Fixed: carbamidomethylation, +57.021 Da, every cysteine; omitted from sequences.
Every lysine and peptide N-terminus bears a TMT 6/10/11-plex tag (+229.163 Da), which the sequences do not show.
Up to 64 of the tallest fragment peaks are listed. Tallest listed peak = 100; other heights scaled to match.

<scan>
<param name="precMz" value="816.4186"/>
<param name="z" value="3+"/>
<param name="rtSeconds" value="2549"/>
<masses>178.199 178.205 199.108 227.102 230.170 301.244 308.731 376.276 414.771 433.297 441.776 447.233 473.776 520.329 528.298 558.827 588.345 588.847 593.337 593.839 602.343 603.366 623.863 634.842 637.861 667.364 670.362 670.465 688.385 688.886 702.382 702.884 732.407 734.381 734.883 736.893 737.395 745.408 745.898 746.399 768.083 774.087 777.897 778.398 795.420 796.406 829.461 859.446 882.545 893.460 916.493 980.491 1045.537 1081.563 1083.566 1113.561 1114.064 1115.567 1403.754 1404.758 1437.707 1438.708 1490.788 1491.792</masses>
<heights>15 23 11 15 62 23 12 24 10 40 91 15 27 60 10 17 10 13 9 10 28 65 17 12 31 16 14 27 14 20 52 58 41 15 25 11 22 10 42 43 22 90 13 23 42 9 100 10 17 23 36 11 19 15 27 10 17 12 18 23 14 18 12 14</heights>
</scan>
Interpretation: M[Oxidation]KPDFSSAESPEM[Oxidation]SGK (firm)
Calculated mass: 2446.2328 Da | Mass error: +0.5 ppm | Intensity explained: 46% | Bonds covered: 8 of 15 | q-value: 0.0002 | Species: Mus musculus | Order not fixed by the main ion series: M1-D4, F5-E9
Fragment matches: whole tag = 230.170, y1+ = 376.276, y2+ = 433.297, y6++ = 447.233, b4++ = 473.776, y3+ = 520.329, y4-CH4SO+ = 603.366, y4+ = 667.364, b2-CH4SO+ = 670.465, y5-CH4SO+ = 732.407, b9++ = 734.381, b9++ M+1 = 734.883, b10++ = 777.897, y5-H2O+ = 778.398, y5+ = 796.406, y6-CH4SO+ = 829.461, b4-CH4SO+ = 882.545, y6+ = 893.460, y7-CH4SO+ = 916.493, y7+ = 980.491, y8-CH4SO+ = 1045.537, b9-CH4SO+ = 1403.754, b9-CH4SO+ M+1 = 1404.758, y12-CH4SO+ = 1437.707, y12-CH4SO+ M+1 = 1438.708, b10-CH4SO+ = 1490.788, b10-CH4SO+ M+1 = 1491.792

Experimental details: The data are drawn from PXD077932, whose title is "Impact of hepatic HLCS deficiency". The material is from Mus musculus. Conditions of this sample: run type: fraction series; material: liver; genotype: Hlcs floxed; time: 24 h fasted; tmt mix: eGFP-injected control and iCre-injected Hlcs liver knockout; fraction: 4. Peptides were produced with trypsin as the protease. Peptides were fragmented with HCD and the spectra were recorded on Orbitrap Fusion Lumos.